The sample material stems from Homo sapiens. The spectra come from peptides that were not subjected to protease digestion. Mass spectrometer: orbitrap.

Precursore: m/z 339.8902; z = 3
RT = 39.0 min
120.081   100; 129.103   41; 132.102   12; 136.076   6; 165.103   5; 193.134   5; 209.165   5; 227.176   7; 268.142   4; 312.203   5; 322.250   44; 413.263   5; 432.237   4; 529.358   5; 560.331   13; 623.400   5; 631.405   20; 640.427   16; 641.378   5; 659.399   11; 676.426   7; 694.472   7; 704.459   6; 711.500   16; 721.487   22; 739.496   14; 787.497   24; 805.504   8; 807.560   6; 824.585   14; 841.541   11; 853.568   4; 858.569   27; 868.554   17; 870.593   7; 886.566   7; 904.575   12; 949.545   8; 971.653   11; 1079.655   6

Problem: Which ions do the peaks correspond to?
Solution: 120.08: immonium F, 858.57: a7, 787.50: b6, 631.41: a5, 868.55: b7-H2O, 560.33: b4, 132.10: y1, 659.40: b5, 886.57: b7, 870.59: y7, 413.26: int QRK, 853.57: y7-NH3, 432.24: b3

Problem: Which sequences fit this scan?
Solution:
- FQRKVKVI: 0.99

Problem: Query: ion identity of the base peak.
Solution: The ion immonium F accounts for m/z 120.081: the immonium ion of phenylalanine.